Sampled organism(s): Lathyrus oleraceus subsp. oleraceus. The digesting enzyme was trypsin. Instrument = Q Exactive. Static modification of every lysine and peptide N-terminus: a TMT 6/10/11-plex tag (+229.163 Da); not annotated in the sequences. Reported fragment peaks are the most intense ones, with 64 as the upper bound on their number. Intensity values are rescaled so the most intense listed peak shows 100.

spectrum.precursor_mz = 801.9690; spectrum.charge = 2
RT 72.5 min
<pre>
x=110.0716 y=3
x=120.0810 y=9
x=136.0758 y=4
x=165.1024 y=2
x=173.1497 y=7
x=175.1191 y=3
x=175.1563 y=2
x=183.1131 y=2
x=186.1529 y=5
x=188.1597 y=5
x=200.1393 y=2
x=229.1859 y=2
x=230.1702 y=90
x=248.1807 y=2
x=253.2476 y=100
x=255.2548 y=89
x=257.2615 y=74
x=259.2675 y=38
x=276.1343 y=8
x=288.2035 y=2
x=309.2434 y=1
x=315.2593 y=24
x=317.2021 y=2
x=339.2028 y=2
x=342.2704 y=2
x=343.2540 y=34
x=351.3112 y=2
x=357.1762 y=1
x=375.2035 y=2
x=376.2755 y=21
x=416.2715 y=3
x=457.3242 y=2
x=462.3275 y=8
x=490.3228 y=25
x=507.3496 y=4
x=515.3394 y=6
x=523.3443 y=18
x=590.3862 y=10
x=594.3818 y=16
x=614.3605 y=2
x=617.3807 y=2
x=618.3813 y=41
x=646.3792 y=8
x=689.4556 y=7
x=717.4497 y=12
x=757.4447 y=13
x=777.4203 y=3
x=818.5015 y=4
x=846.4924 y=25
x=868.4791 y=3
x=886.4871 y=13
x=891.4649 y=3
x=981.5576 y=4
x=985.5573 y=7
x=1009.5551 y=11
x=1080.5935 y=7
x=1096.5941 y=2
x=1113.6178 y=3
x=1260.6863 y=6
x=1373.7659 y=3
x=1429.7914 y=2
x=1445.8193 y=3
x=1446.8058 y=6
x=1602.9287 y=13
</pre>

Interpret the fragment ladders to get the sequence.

Precursor m/z = 801.9690, charge = 2+, neutral mass = 1601.923 Da.

The y ladder begins at 19.018 (water plus a proton) and is read from the C-terminus:
y1 376.2755: +357.2577 = K(+229.16)
y2 523.3443: +147.0688 = F
y3 594.3818: +71.0375 = A
y4 757.4447: +163.0629 = Y
y5 886.4871: +129.0424 = E
y6 985.5573: +99.0702 = V
y7 1113.6178: +128.0605 = Q
y8 1260.6863: +147.0685 = F
From the final y ion to the whole peptide (MH+): 342.24 = L/I with the terminal +229.16

b-ion series, N-terminus onward, starting at 1.007 (a proton):
b1 343.2540: +342.2467 = L/I with the terminal +229.16
b2 490.3228: +147.0688 = F
b3 618.3813: +128.0585 = Q
b4 717.4497: +99.0684 = V
b5 846.4924: +129.0427 = E
b6 1009.5551: +163.0627 = Y
b7 1080.5935: +71.0384 = A
Remaining mass between the last b ion and MH+ - H2O: 504.33 = a gap that fits F + K(+229.16) (order open)

The matched peptide is LFQVEYAFK, calculated mass 1601.922 Da. Telling L from I takes more than these masses.

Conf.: secure
Explained peaks: 120.0810: immonium F, 136.0758: immonium Y, 230.1702: whole tag, 315.2593: a1, 343.2540: b1, 357.1762: int(QVE), 375.2035: int(FQV), 376.2755: y1, 462.3275: a2, 490.3228: b2, 523.3443: y2, 590.3862: a3, 594.3818: y3, 618.3813: b3, 689.4556: a4, 717.4497: b4, 757.4447: y4, 818.5015: a5, 846.4924: b5, 868.4791: y5-H2O, 886.4871: y5, 981.5576: a6, 985.5573: y6, 1009.5551: b6, 1080.5935: b7, 1096.5941: y7-NH3, 1113.6178: y7, 1260.6863: y8, 1602.9287: parent